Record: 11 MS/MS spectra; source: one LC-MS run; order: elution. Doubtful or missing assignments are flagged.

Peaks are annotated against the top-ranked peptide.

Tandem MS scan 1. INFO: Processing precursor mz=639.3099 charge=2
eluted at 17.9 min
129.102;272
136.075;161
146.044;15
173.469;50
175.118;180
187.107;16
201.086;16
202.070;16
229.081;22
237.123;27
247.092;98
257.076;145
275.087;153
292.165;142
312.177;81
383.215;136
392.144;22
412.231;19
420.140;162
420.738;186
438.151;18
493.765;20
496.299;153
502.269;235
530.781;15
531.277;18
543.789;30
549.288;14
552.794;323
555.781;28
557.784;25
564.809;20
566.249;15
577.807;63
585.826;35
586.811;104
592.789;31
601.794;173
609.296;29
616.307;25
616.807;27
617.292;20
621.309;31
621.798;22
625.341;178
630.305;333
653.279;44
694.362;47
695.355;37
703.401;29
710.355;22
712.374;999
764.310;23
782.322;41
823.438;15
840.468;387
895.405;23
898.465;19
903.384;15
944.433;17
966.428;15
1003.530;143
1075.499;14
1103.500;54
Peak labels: no assignments
What it could be: no peptide assigned
Neutral mass: 1276.605 Da

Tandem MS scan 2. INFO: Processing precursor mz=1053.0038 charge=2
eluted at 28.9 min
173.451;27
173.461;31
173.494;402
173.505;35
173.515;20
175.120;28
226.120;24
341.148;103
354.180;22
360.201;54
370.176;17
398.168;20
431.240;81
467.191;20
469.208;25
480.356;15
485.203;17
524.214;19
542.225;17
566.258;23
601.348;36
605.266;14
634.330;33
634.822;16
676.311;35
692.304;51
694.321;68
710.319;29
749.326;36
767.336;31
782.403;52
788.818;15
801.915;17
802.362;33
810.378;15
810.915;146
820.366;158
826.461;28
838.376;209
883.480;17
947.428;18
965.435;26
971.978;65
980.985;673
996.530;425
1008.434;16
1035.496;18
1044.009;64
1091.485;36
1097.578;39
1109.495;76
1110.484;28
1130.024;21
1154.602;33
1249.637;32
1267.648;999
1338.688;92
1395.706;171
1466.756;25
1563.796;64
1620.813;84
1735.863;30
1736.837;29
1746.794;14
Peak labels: 1267.648 [y13]; 980.985 [y22^2]; 996.530 [y10]; 838.376 [b11]; 1395.706 [y15]; 820.366 [b11-18]; 810.915 [y18^2]; 341.148 [internal PGAD]; 1338.688 [y14]; 1620.813 [y18]; 431.240 [y4]; 1109.495 [b14]; 971.978 [y22-18^2]; 1044.009 [precursor-18^2]; 1563.796 [y17]; 360.201 [y3]; 782.403 [y17^2]; 692.304 [b9-18]; 1097.578 [y11]; 601.348 [y6]; 749.326 [b10-18]; 1091.485 [b14-18]; 634.330 [y13^2]; 1154.602 [y12]; 1249.637 [y13-18]; 767.336 [b10]; 1735.863 [y19]; 710.319 [b9]; 175.120 [y1]; 826.461 [y8]; 1466.756 [y16]; 226.120 [internal PQ]; 398.168 [internal PGADG]; 467.191 [b6-18]; 524.214 [b7-18]; 485.203 [b6]; 370.176 [b5]; 801.915 [y18-18^2]; 542.225 [b7]; 883.480 [y9]; 1008.434 [b13]; 810.378 [a11]
What it could be:
  GSPGADGPAGAP(ox)GTP(ox)GPQGIAGQR (confidence 0.90)
Formula: C86H137N29O33
Calculated monoisotopic mass: 2103.9934 Da
Neutral mass: 2103.993 Da

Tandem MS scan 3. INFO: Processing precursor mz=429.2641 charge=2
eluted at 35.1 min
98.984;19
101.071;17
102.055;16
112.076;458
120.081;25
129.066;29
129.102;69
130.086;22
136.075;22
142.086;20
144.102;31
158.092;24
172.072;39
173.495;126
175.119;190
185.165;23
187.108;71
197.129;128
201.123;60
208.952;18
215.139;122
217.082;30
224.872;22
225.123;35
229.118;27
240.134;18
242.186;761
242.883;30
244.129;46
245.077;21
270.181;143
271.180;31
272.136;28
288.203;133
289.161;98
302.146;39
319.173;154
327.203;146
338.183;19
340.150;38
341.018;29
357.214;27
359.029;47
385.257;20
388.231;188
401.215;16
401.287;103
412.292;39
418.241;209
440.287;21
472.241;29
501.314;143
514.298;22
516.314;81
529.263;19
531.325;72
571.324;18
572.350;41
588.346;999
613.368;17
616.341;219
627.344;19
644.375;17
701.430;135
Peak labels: 588.346 [y6]; 242.186 [a2]; 418.241 [y4]; 175.119 [y1]; 319.173 [y3]; 327.203 [b3]; 270.181 [b2]; 701.430 [y7]; 531.325 [y5]; 129.102 [a1]; 244.129 [internal VGS]; 412.292 [a4]; 302.146 [y3-17]; 357.214 [internal LVGS]; 158.092 [y1-17]; 514.298 [y5-17]; 440.287 [b4]; 571.324 [y6-17]; 401.215 [y4-17]
What it could be:
  K(fo)LGLVGSR (confidence 0.80)
  (fo)-KLGLVGSR (confidence 0.10)
The fragments leave the site open.
Neutral mass: 856.514 Da

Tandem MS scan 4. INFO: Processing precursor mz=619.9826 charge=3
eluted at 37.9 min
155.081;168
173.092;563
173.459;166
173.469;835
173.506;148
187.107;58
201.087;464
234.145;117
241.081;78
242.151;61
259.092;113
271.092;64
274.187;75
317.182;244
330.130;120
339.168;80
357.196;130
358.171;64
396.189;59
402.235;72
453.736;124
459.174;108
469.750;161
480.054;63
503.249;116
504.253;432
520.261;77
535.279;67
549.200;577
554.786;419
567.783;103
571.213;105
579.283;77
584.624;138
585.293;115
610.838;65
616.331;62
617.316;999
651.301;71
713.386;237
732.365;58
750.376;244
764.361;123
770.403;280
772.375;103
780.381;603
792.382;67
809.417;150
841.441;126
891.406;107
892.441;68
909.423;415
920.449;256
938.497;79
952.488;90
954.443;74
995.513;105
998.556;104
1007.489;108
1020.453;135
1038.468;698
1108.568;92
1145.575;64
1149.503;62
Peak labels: 554.786 [y12^2]; 770.403 [y8]; 920.449 [b11]; 317.182 [y3]; 750.376 [b9]; 713.386 [y7]; 469.750 [y10^2]; 357.196 [y7^2]; 841.441 [y9]; 503.249 [y5]; 995.513 [y11]; 1108.568 [y12]; 339.168 [internal AP(ox)GP]; 938.497 [y10]; 1145.575 [b14]; 616.331 [y6]; 396.189 [internal P(ox)GPAG]; 187.107 [y2-17]; 732.365 [b9-18]
What it could be:
  VGPP(ox)GPTGAP(ox)GPAGPLGEP(ox)GK (confidence 0.35)
Neutral mass: 1856.926 Da

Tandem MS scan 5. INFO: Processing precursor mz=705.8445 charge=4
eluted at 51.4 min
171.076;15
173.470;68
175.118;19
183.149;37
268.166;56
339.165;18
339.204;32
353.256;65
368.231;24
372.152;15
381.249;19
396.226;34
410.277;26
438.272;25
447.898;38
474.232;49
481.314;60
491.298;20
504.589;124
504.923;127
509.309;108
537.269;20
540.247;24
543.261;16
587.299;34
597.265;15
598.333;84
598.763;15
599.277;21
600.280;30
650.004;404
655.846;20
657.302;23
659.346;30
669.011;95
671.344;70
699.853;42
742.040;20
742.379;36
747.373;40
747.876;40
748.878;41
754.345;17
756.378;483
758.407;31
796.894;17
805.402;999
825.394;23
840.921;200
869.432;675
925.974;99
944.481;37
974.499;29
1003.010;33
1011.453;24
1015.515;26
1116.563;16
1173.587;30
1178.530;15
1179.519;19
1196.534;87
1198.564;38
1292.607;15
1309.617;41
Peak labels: 756.378 [y16^2]; 504.923 [y16^3 13C]; 504.589 [y16^3]; 1196.534 [b13]; 671.344 [y14^2]; 474.232 [y4]; 699.853 [y15^2]; 1309.617 [b14]; 747.876 [y16-18^2 13C]; 747.373 [y16-18^2]; 447.898 [y14^3]; 944.481 [y9]; 742.379 [y23^3 13C]; 587.299 [y12^2]; 659.346 [y6]; 600.280 [internal PP(ox)GFQG]; 1173.587 [y12]; 1015.515 [y10]; 540.247 [b6]; 1011.453 [b11]; 742.040 [y23^3]; 175.118 [y1]; 1179.519 [b13-17]; 339.165 [internal AGPP(ox)]; 543.261 [internal PP(ox)GFQ]; 1116.563 [y11]; 372.152 [b4]; 171.076 [internal P(ox)G]; 1178.530 [b13-18]; 597.265 [b7]
What it could be:
  GEQGPAGPP(ox)GFQGLP(ox)GPAGTAGEVGKP(ox)GER (confidence 0.70)
Neutral mass: 2819.349 Da

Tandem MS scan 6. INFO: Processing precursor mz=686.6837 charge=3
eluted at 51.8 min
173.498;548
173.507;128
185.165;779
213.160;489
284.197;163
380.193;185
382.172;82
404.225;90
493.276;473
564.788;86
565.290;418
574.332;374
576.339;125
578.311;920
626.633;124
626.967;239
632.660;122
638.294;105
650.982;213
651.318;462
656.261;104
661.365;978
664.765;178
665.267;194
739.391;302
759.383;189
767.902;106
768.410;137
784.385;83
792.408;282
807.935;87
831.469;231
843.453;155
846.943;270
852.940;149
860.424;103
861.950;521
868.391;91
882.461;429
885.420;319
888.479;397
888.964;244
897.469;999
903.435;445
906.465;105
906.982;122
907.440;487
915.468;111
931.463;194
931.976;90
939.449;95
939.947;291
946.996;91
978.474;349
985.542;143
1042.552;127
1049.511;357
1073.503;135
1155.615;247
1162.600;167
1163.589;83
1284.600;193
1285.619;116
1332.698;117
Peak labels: 661.365 [y7]; 578.311 [y13^2]; 493.276 [y11^2]; 903.435 [b11]; 574.332 [y6]; 885.420 [b11-18]; 739.391 [y17^2]; 1155.615 [y13]; 831.469 [y9]; 1284.600 [b16]; 759.383 [y18-17^2]; 380.193 [internal PGPQ]; 985.542 [y11]; 768.410 [y18^2 13C]; 1073.503 [b13]; 767.902 [y18^2]; 404.225 [y4]; 382.172 [internal P(ox)GPGG]
What it could be:
  GSPGPQGPPGAP(ox)GPGGISGITGAR (confidence 0.40)
Neutral mass: 2057.029 Da

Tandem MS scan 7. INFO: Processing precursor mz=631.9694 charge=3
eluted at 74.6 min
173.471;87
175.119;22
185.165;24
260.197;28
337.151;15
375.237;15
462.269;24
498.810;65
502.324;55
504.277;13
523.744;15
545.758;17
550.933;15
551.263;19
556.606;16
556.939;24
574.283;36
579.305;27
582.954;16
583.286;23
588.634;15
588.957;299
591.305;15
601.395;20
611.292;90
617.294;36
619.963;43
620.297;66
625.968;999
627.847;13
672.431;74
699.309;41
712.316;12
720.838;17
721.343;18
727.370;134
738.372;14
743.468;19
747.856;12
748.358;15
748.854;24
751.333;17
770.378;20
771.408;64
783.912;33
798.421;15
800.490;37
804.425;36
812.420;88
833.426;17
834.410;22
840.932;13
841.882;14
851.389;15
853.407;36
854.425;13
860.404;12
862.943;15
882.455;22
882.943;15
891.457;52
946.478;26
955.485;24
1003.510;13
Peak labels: 625.968 [precursor-18^3]; 588.957 [y15^3]; 617.294 [b5]; 556.939 [y14^3 13C]; 834.410 [y14^2]; 175.119 [y1]; 770.378 [y13^2]; 721.343 [y12^2 13C]; 720.838 [y12^2]; 556.606 [y14^3]; 337.151 [b3-18]; 882.943 [y15^2]; 375.237 [y3]; 504.277 [y4]; 712.316 [y12-17^2]
What it could be:
  EPQVYTLPPPTEELSR + a calcium ion in place of two protons (+37.947 Da) (site open) (confidence 0.35)
Neutral mass: 1892.886 Da

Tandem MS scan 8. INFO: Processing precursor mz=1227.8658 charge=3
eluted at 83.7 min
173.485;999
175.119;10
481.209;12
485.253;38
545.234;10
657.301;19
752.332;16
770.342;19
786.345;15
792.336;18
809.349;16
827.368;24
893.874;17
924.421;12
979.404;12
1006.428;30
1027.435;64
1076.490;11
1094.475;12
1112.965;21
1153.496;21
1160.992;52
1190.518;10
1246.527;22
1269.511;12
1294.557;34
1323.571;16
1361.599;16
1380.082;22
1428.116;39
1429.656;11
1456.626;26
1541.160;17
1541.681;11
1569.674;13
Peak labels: 1027.435 [y19^2]; 1160.992 [y22^2]; 1428.116 [y28^2]; 485.253 [y3]; 1294.557 [y25^2]; 1006.428 [y8]; 1456.626 [y29^2]; 827.368 [b10]; 1153.496 [y9]; 657.301 [y5]; 770.342 [b9]; 893.874 [y16^2]; 809.349 [b10-18]; 752.332 [b9-18]; 1361.599 [b16]; 786.345 [y6]; 924.421 [b11]; 1076.490 [b13-18]; 545.234 [b6]; 175.119 [y1]; 1190.518 [b14-17]
What it could be:
  GSQGSQGPAGPP(ox)GP(ox)PGPP(ox)GP(ox)PGPSGGGYDFGYEGDFYR (confidence 0.15)
  GSQGSQGPAGPP(ox)GP(ox)PGP(ox)PGPP(ox)GPSGGGYDFGYEGDFYR (confidence 0.15)
  GSQGSQGPAGPP(ox)GPP(ox)GP(ox)PGP(ox)PGPSGGGYDFGYEGDFYR (confidence 0.10)
The fragments leave the site open.
Neutral mass: 3680.576 Da

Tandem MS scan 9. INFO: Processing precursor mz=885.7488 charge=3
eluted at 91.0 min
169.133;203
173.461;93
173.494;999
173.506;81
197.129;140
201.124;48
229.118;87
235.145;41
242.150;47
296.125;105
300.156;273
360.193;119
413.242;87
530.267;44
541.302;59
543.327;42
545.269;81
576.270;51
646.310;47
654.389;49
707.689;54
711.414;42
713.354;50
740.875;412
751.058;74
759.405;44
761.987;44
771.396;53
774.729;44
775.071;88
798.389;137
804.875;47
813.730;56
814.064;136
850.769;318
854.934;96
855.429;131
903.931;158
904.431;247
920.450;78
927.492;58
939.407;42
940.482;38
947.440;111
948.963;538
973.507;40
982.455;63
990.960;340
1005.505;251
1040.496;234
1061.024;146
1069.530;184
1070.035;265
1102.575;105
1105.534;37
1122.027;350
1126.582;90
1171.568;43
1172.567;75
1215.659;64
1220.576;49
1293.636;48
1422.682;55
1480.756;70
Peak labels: 1122.027 [y20^2]; 990.960 [y18^2]; 904.431 [y16^2 13C]; 1040.496 [y19^2]; 903.931 [y16^2]; 814.064 [y22^3 13C]; 360.193 [internal PVY]; 947.440 [y17^2]; 296.125 [b3-18]; 982.455 [y18-17^2]; 927.492 [y9]; 813.730 [y22^3]; 1422.682 [y13]; 771.396 [y7]; 576.270 [b5]; 1293.636 [y12]; 804.875 [y14^2]; 1171.568 [y21^2]
What it could be:
  DTPVYVSSPTWENHN(deam)GVFTTAGFK (confidence 0.70)
  DTPVYVSSPTWEN(deam)HNGVFTTAGFK (confidence 0.20)
The fragments leave the site open.
Neutral mass: 2654.225 Da

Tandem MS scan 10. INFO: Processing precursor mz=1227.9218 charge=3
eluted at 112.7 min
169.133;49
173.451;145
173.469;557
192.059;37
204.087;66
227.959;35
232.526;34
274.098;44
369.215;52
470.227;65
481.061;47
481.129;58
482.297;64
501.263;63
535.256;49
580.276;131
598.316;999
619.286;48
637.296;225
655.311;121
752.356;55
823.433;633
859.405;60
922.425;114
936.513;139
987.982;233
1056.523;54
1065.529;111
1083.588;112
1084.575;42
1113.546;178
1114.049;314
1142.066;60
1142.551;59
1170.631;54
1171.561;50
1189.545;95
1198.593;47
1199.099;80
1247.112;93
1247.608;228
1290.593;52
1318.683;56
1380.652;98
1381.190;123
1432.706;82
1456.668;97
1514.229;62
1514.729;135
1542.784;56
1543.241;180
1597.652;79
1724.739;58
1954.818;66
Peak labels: 598.316 [y5]; 823.433 [y7]; 1114.049 [y21^2 13C]; 987.982 [y18^2]; 1247.608 [y24^2 13C]; 637.296 [b8-18]; 1113.546 [y21^2]; 936.513 [y8]; 1514.729 [y30^2 13C]; 580.276 [b7-18]; 655.311 [b8]; 922.425 [b11]; 1083.588 [y9]; 1380.652 [y27^2]; 1456.668 [b17]; 1189.545 [b14]; 1247.112 [y24^2]; 1432.706 [y12]; 1199.099 [y23^2 13C]; 501.263 [y4]; 1514.229 [y30^2]; 1142.066 [y22^2]; 752.356 [b9]; 1056.523 [y20-17^2]; 1170.631 [y10]; 1171.561 [b14-18]; 1198.593 [y23^2]; 274.098 [b3]
What it could be:
  TGDAGPVGPP(ox)GPP(ox)GPP(ox)GPPGPPSGGFDFSFLPQPPQEK (confidence 0.35)
Neutral mass: 3680.744 Da

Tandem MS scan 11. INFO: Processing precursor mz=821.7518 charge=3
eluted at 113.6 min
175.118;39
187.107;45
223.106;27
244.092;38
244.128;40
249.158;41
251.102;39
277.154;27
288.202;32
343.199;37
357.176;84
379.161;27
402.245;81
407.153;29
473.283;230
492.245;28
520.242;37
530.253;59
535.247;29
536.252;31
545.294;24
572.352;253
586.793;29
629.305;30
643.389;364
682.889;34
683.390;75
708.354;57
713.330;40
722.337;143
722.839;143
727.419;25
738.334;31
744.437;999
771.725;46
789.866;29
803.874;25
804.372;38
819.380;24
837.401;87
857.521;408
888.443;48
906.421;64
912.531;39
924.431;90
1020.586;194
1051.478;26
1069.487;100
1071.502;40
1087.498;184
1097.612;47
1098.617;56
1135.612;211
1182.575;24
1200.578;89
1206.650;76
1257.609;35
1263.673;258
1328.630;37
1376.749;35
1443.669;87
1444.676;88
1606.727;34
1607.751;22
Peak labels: 744.437 [y7]; 857.521 [y8]; 643.389 [y6]; 1263.673 [y12]; 572.352 [y5]; 473.283 [y4]; 1135.612 [y10]; 1020.586 [y9]; 1087.498 [b9]; 722.839 [b13^2 13C]; 722.337 [b13^2]; 1069.487 [b9-18]; 924.431 [b8]; 1200.578 [b10]; 1444.676 [b13 13C]; 837.401 [b7]; 1443.669 [b13]; 357.176 [internal LGAD]; 402.245 [y3]; 1206.650 [y11]; 906.421 [b8-18]; 708.354 [b6]; 249.158 [internal YL-28]; 244.128 [internal GK(cm)]; 713.330 [b13-18^2]; 175.118 [y1]; 251.102 [internal SY]; 804.372 [b14^2 13C]; 244.092 [internal GAD]; 1328.630 [b12]; 343.199 [b3]; 1257.609 [b11]; 1376.749 [y13]; 1606.727 [b14]; 288.202 [y2]; 629.305 [b11^2]; 407.153 [internal GADY]; 535.247 [b9-18^2]; 223.106 [internal SY-28]; 277.154 [internal YL]; 803.874 [b14^2]; 545.294 [b5]
What it could be:
  VGK(cm)TTYESYLGADYITAVANLR (confidence 0.70)
Neutral mass: 2462.234 Da

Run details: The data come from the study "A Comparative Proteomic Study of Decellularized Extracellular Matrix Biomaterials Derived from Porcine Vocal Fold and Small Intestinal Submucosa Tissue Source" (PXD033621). The specimen is from Sus scrofa. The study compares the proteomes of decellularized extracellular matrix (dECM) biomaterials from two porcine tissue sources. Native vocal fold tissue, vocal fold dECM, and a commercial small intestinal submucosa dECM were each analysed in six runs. Recorded for this sample: material: vocal fold; treatment: native (not decellularized). Digestion was done with trypsin. Instrument of acquisition: Orbitrap Fusion.